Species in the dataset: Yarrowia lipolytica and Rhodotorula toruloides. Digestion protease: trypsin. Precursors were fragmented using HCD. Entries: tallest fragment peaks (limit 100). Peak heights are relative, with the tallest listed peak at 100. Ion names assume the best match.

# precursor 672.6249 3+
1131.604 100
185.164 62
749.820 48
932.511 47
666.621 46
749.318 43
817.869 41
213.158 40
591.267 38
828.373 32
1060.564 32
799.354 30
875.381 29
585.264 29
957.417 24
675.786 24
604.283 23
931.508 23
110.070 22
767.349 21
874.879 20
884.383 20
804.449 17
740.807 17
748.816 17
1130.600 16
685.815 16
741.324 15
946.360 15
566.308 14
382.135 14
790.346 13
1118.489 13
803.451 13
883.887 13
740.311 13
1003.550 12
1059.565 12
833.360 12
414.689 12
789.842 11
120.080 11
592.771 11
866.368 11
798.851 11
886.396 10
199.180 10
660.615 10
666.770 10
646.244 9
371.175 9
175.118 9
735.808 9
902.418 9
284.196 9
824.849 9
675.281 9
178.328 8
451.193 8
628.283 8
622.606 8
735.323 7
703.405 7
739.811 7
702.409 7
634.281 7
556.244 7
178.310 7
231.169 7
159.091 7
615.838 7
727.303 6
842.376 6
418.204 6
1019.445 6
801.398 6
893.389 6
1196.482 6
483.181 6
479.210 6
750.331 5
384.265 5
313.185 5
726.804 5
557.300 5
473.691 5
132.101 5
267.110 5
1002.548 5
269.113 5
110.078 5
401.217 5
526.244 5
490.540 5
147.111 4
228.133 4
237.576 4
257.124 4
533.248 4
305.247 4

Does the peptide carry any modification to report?
Negative.

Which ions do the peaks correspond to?
175.118 = y_1 +R; 418.204 = y_3 +NE; 604.283 = y_4 +W; 371.175 = y_5(2+) +H; 828.373 = y_6 +S; 414.689 = y_6(2+); 957.417 = y_7 +E; 479.210 = y_7(2+); 592.771 = y_9(2+) +NI; 685.815 = y_10(2+) +W; 767.349 = y_11(2+) +Y; 817.869 = y_12(2+) +T; 886.396 = y_13(2+) +H; 591.267 = y_13(3+); 634.281 = y_14(3+) +E; 382.135 = b_3 +DEH; 483.181 = b_4 +T; 646.244 = b_5 +Y; 946.360 = b_7 +WN; 473.691 = b_7(2+); 666.621 = parent-H2O(3+); 451.193 = int TYW; 110.070 = immonium H; 159.091 = immonium W

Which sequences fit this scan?
DEHTYWNIESHWNER
Match confidence: 99%
Further peaks fit a co-eluting peptide: LVAGAGATELELAK, charge 2, m/z 671.88; its peaks: 147.111 = y_1; 213.158 = b_2; 284.196 = b_3; 803.451 = y_7; 931.508 = y_9; 1002.548 = y_10; 1059.565 = y_11; 1130.600 = y_12